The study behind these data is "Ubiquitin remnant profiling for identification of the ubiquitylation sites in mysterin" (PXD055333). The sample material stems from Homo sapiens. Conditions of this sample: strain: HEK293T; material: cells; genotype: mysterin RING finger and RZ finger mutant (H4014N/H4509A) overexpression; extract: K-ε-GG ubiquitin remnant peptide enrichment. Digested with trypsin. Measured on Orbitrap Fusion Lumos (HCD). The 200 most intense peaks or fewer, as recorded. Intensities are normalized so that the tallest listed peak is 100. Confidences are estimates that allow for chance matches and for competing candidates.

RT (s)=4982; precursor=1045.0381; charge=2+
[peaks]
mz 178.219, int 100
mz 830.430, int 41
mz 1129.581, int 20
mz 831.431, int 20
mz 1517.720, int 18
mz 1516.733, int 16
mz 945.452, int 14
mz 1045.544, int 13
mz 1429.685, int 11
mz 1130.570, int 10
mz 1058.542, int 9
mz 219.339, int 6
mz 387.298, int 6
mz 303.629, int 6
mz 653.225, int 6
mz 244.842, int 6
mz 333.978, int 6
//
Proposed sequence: VGFVGISNWALDPAK[+114.0429]MNR - highly likely
Modifications: a diglycine remnant of ubiquitin on K15; Formula: C93H145N27O26S; Calculated monoisotopic mass: 2088.0575 Da; Precursor error: +2.0 ppm; Cleavages seen: 6 of 17; Source protein: E3 ubiquitin-protein ligase RNF213 (RNF213, Q63HN8); Residues: 2879-2896; Taxon: Homo sapiens; Neutral mass: 2088.062 Da; Order not shown by the fragments: V1-I6, N8-W9, P13-R18
Peak assignments: 830.430 -> y6, 945.452 -> y7 +D, 1058.542 -> y8 +L, 1129.581 -> y9 +A, 1429.685 -> y11 +NW, 1516.733 -> y12 +S, 831.431 -> y6 isotope